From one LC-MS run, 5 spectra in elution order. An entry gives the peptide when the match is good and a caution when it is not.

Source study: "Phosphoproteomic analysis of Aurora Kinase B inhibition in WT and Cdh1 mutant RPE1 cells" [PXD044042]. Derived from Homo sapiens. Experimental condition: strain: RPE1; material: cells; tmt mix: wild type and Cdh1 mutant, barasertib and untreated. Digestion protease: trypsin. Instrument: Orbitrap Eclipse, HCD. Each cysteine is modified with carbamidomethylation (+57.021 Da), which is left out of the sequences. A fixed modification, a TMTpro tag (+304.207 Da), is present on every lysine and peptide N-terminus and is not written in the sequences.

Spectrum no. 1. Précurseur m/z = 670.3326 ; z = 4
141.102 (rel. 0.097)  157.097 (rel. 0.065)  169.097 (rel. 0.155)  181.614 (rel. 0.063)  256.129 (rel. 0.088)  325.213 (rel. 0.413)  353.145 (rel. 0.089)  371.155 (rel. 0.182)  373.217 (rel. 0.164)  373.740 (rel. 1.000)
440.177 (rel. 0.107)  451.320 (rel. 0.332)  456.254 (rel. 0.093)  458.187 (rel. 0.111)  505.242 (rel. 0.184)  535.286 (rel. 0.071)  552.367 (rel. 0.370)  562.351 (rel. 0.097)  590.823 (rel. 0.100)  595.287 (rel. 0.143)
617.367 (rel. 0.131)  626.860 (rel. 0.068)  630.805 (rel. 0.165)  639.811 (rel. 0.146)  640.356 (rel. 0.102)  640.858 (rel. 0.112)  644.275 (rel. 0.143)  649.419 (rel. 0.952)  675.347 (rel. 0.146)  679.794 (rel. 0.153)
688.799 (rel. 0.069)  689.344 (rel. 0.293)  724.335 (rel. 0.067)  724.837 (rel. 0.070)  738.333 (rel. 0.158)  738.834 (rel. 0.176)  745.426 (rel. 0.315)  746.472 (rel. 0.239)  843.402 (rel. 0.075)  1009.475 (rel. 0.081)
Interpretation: RS(+79.97)SQPS(+79.97)PTAVPASDSPPTK
ID confidence: tentative
Other contenders: RSS(+79.97)QPS(+79.97)PTAVPASDSPPTK [tentative]
The site of the modification is ambiguous.
Source protein: MAP7 domain-containing protein 1 (MAP7D1, Q3KQU3)
Fragment matches (best match):
141.102 (rel. 0.097)(PA-CO internal)  157.097 (rel. 0.065)(none)  169.097 (rel. 0.155)(PA internal)  181.614 (rel. 0.063)(none)  256.129 (rel. 0.088)(PAS internal)  325.213 (rel. 0.413)(y3^2)  353.145 (rel. 0.089)(none)  371.155 (rel. 0.182)(PASD internal)  373.217 (rel. 0.164)(b4-H3PO4^2)  373.740 (rel. 1.000)(y4^2)
440.177 (rel. 0.107)(none)  451.320 (rel. 0.332)(y1)  456.254 (rel. 0.093)(none)  458.187 (rel. 0.111)(PASDS internal)  505.242 (rel. 0.184)(b6-H3PO4^2)  535.286 (rel. 0.071)(none)  552.367 (rel. 0.370)(y2)  562.351 (rel. 0.097)(none)  590.823 (rel. 0.100)(none)  595.287 (rel. 0.143)(none)
617.367 (rel. 0.131)(b3-H3PO4)  626.860 (rel. 0.068)(none)  630.805 (rel. 0.165)(none)  639.811 (rel. 0.146)(b9-H3PO4^2)  640.356 (rel. 0.102)(none)  640.858 (rel. 0.112)(none)  644.275 (rel. 0.143)(b8-H2O^2)  649.419 (rel. 0.952)(y3)  675.347 (rel. 0.146)(none)  679.794 (rel. 0.153)(b9-H2O^2)
688.799 (rel. 0.069)(b9^2)  689.344 (rel. 0.293)(b10-H3PO4^2)  724.335 (rel. 0.067)(none)  724.837 (rel. 0.070)(none)  738.333 (rel. 0.158)(b10^2)  738.834 (rel. 0.176)(b10^2 isotope)  745.426 (rel. 0.315)(b4-H3PO4)  746.472 (rel. 0.239)(y4)  843.402 (rel. 0.075)(b4)  1009.475 (rel. 0.081)(b6-H3PO4)

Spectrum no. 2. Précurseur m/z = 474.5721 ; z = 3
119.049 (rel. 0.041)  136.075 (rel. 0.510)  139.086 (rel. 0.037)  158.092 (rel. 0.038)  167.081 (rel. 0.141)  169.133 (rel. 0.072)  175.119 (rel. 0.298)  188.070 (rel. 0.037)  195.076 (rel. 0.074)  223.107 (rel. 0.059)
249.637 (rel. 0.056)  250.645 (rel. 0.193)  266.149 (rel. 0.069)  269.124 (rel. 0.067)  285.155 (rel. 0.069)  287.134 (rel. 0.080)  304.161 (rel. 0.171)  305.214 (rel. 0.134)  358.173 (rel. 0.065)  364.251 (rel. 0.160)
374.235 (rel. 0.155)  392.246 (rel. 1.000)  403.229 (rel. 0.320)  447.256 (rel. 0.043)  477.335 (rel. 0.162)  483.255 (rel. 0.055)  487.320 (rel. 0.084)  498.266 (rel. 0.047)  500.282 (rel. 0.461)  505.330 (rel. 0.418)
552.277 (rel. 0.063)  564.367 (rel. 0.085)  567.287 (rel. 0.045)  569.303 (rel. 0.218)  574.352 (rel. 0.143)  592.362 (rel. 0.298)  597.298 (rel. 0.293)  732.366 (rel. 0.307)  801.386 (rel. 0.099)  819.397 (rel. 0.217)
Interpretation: SLSYS(+79.97)PVER
ID confidence: firm
Share of listed intensity explained: 79%
Bond coverage: 7 of 8
Source protein: Serine/arginine repetitive matrix protein 2 (SRRM2, Q9UQ35)
Fragment matches:
119.049 (rel. 0.041)(none)  136.075 (rel. 0.510)(immonium Y)  139.086 (rel. 0.037)(none)  158.092 (rel. 0.038)(y1-NH3)  167.081 (rel. 0.141)(none)  169.133 (rel. 0.072)(none)  175.119 (rel. 0.298)(y1)  188.070 (rel. 0.037)(none)  195.076 (rel. 0.074)(none)  223.107 (rel. 0.059)(none)
249.637 (rel. 0.056)(none)  250.645 (rel. 0.193)(y4^2)  266.149 (rel. 0.069)(none)  269.124 (rel. 0.067)(none)  285.155 (rel. 0.069)(y5-H3PO4^2)  287.134 (rel. 0.080)(y2-NH3)  304.161 (rel. 0.171)(y2)  305.214 (rel. 0.134)(cleaved tag)  358.173 (rel. 0.065)(none)  364.251 (rel. 0.160)(a1)
374.235 (rel. 0.155)(none)  392.246 (rel. 1.000)(b1)  403.229 (rel. 0.320)(y3)  447.256 (rel. 0.043)(none)  477.335 (rel. 0.162)(a2)  483.255 (rel. 0.055)(y4-NH3)  487.320 (rel. 0.084)(b2-H2O)  498.266 (rel. 0.047)(none)  500.282 (rel. 0.461)(y4)  505.330 (rel. 0.418)(b2)
552.277 (rel. 0.063)(none)  564.367 (rel. 0.085)(a3)  567.287 (rel. 0.045)(none)  569.303 (rel. 0.218)(y5-H3PO4)  574.352 (rel. 0.143)(b3-H2O)  592.362 (rel. 0.298)(b3)  597.298 (rel. 0.293)(none)  732.366 (rel. 0.307)(y6-H3PO4)  801.386 (rel. 0.099)(none)  819.397 (rel. 0.217)(y7-H3PO4)

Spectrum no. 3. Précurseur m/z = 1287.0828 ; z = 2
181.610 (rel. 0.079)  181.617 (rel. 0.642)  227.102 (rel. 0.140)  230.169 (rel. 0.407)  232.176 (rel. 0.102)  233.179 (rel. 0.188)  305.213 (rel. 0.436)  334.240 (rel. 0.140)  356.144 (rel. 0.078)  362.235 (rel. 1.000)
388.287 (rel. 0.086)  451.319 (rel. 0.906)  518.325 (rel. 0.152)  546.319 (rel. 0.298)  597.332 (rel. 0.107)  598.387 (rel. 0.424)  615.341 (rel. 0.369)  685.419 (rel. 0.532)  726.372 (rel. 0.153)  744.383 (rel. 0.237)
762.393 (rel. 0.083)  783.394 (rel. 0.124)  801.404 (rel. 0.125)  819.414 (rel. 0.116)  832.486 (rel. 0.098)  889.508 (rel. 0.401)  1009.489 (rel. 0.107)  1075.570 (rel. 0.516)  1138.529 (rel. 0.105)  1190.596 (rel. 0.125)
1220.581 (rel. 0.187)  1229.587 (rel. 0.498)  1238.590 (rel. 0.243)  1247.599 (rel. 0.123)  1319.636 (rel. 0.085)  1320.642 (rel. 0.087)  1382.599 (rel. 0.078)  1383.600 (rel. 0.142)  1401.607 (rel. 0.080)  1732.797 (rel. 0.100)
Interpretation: GPSS(+79.97)EGPEEEDGEGFSFK
ID confidence: firm
Share of listed intensity explained: 62%
Bond coverage: 10 of 17
Source protein: Matrix-remodeling-associated protein 7 (MXRA7, P84157)
Fragment matches:
181.610 (rel. 0.079)(none)  181.617 (rel. 0.642)(none)  227.102 (rel. 0.140)(PE internal)  230.169 (rel. 0.407)(none)  232.176 (rel. 0.102)(none)  233.179 (rel. 0.188)(none)  305.213 (rel. 0.436)(cleaved tag)  334.240 (rel. 0.140)(a1)  356.144 (rel. 0.078)(PEE internal)  362.235 (rel. 1.000)(b1)
388.287 (rel. 0.086)(none)  451.319 (rel. 0.906)(y1)  518.325 (rel. 0.152)(a3)  546.319 (rel. 0.298)(b3)  597.332 (rel. 0.107)(none)  598.387 (rel. 0.424)(y2)  615.341 (rel. 0.369)(b4-H3PO4)  685.419 (rel. 0.532)(y3)  726.372 (rel. 0.153)(none)  744.383 (rel. 0.237)(b5-H3PO4)
762.393 (rel. 0.083)(none)  783.394 (rel. 0.124)(none)  801.404 (rel. 0.125)(b6-H3PO4)  819.414 (rel. 0.116)(none)  832.486 (rel. 0.098)(y4)  889.508 (rel. 0.401)(y5)  1009.489 (rel. 0.107)(none)  1075.570 (rel. 0.516)(y7)  1138.529 (rel. 0.105)(none)  1190.596 (rel. 0.125)(y8)
1220.581 (rel. 0.187)(none)  1229.587 (rel. 0.498)(none)  1238.590 (rel. 0.243)(none)  1247.599 (rel. 0.123)(none)  1319.636 (rel. 0.085)(y9)  1320.642 (rel. 0.087)(y9 isotope)  1382.599 (rel. 0.078)(none)  1383.600 (rel. 0.142)(none)  1401.607 (rel. 0.080)(none)  1732.797 (rel. 0.100)(none)

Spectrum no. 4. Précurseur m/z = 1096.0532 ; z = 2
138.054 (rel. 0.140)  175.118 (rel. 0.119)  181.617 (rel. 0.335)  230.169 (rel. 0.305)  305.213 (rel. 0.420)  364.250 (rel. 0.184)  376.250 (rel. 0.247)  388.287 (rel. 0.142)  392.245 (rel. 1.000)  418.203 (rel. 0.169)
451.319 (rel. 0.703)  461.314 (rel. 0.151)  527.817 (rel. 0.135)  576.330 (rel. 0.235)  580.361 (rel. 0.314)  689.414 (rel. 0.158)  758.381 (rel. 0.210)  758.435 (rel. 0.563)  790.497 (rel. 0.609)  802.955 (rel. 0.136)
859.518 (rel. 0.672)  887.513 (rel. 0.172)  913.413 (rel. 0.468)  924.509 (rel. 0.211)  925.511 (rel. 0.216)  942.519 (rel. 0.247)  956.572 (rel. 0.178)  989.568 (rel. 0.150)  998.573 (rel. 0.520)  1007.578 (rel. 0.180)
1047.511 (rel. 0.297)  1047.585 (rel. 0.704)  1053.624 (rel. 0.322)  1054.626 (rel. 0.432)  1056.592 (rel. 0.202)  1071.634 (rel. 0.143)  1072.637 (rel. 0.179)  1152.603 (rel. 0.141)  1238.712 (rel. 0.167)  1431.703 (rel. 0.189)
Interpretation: SPSLS(+79.97)PSPPS(+79.97)PLEK
ID confidence: fair
Other contenders: SPSLSPS(+79.97)PPS(+79.97)PLEK [speculative]
The site of the modification is ambiguous.
Source protein: Microtubule-associated protein 1B (MAP1B, P46821)
Fragment matches (best match):
138.054 (rel. 0.140)(none)  175.118 (rel. 0.119)(none)  181.617 (rel. 0.335)(none)  230.169 (rel. 0.305)(none)  305.213 (rel. 0.420)(cleaved tag)  364.250 (rel. 0.184)(a1)  376.250 (rel. 0.247)(none)  388.287 (rel. 0.142)(none)  392.245 (rel. 1.000)(b1)  418.203 (rel. 0.169)(none)
451.319 (rel. 0.703)(y1)  461.314 (rel. 0.151)(none)  527.817 (rel. 0.135)(none)  576.330 (rel. 0.235)(b3)  580.361 (rel. 0.314)(y2)  689.414 (rel. 0.158)(b4)  758.381 (rel. 0.210)(none)  758.435 (rel. 0.563)(b5-H3PO4)  790.497 (rel. 0.609)(y4)  802.955 (rel. 0.136)(none)
859.518 (rel. 0.672)(y5-H3PO4)  887.513 (rel. 0.172)(none)  913.413 (rel. 0.468)(none)  924.509 (rel. 0.211)(none)  925.511 (rel. 0.216)(none)  942.519 (rel. 0.247)(b7-H3PO4)  956.572 (rel. 0.178)(y6-H3PO4)  989.568 (rel. 0.150)(none)  998.573 (rel. 0.520)(none)  1007.578 (rel. 0.180)(none)
1047.511 (rel. 0.297)(none)  1047.585 (rel. 0.704)(none)  1053.624 (rel. 0.322)(y7-H3PO4)  1054.626 (rel. 0.432)(none)  1056.592 (rel. 0.202)(none)  1071.634 (rel. 0.143)(none)  1072.637 (rel. 0.179)(none)  1152.603 (rel. 0.141)(none)  1238.712 (rel. 0.167)(none)  1431.703 (rel. 0.189)(none)

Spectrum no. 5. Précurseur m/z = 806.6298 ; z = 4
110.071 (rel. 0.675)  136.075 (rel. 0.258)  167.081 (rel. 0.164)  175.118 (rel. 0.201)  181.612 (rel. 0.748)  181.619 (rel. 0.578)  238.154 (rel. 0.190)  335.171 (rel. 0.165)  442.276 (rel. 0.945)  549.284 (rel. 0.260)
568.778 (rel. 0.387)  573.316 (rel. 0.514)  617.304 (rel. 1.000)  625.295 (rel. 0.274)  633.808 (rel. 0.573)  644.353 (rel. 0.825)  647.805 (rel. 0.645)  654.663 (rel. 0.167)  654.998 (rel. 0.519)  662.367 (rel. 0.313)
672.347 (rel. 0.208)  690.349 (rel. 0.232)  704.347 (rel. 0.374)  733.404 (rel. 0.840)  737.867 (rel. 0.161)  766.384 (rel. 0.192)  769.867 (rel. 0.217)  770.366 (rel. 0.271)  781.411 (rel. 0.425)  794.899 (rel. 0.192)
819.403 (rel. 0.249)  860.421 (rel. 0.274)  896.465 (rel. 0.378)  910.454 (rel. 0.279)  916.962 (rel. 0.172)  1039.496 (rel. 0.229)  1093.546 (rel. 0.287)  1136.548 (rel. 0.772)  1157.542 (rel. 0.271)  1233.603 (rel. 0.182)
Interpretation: EDLAYM(+15.99)NHIMVSVS(+79.97)PPEEHAMPIGR
ID confidence: good
Other contenders: EDLAYM(+15.99)NHIMVS(+79.97)VSPPEEHAMPIGR [speculative]
The site of the modification is ambiguous.
Share of listed intensity explained: 69%
Bond coverage: 18 of 24
Source protein: Transcription factor ETV6 (ETV6, P41212)
Fragment matches (best match):
110.071 (rel. 0.675)(immonium H)  136.075 (rel. 0.258)(immonium Y)  167.081 (rel. 0.164)(none)  175.118 (rel. 0.201)(y1)  181.612 (rel. 0.748)(none)  181.619 (rel. 0.578)(none)  238.154 (rel. 0.190)(none)  335.171 (rel. 0.165)(none)  442.276 (rel. 0.945)(y4)  549.284 (rel. 0.260)(b2)
568.778 (rel. 0.387)(y10^2)  573.316 (rel. 0.514)(y5)  617.304 (rel. 1.000)(y11^2)  625.295 (rel. 0.274)(none)  633.808 (rel. 0.573)(none)  644.353 (rel. 0.825)(y6)  647.805 (rel. 0.645)(b8^2)  654.663 (rel. 0.167)(none)  654.998 (rel. 0.519)(none)  662.367 (rel. 0.313)(b3)
672.347 (rel. 0.208)(none)  690.349 (rel. 0.232)(none)  704.347 (rel. 0.374)(b9^2)  733.404 (rel. 0.840)(b4)  737.867 (rel. 0.161)(none)  766.384 (rel. 0.192)(none)  769.867 (rel. 0.217)(b10^2)  770.366 (rel. 0.271)(b10^2 isotope)  781.411 (rel. 0.425)(y7)  794.899 (rel. 0.192)(none)
819.403 (rel. 0.249)(b11^2)  860.421 (rel. 0.274)(none)  896.465 (rel. 0.378)(b5)  910.454 (rel. 0.279)(y8)  916.962 (rel. 0.172)(none)  1039.496 (rel. 0.229)(y9)  1093.546 (rel. 0.287)(b7-CH4SO)  1136.548 (rel. 0.772)(y10)  1157.542 (rel. 0.271)(b7)  1233.603 (rel. 0.182)(y11)